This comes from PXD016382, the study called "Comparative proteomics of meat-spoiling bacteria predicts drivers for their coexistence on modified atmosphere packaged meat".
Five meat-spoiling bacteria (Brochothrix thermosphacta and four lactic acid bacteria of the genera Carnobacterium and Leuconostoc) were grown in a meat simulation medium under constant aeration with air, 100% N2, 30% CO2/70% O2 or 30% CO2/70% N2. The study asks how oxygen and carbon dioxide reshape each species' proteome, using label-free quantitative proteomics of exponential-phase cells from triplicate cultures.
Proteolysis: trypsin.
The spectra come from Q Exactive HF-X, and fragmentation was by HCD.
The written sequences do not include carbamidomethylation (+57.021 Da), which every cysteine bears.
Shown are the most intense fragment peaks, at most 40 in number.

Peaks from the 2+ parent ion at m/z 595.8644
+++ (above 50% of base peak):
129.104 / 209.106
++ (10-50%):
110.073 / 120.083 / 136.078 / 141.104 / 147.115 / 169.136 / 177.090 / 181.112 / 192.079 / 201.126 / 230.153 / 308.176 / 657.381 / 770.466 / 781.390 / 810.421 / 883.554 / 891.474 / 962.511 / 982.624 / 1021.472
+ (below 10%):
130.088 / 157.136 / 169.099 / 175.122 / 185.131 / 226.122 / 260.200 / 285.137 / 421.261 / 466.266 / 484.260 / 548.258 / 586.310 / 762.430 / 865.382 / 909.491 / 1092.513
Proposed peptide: AHVILPYHIK
Conf.: 99%
Other contenders: n/a
Elemental formula: C58H91N15O12 | Calculated mass: 1189.6972 Da | Explained intensity: 57% | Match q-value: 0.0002 | From protein: Adenylosuccinate synthetase (purA, A0AAW9K7M9) | Protein positions: 102-111 | Residues the ladder does not order: A1-H2, P6-H8
Matched peaks: H immonium 110.073, y1-H2O 129.104, y1-NH3 130.088, Y immonium 136.078, y1 147.115, a2 181.112, b2 209.106, y2 260.200, b3 308.176, b4 421.261, b8²⁺ 466.266, y5 657.381, y6 770.466, y7 883.554, y8 982.624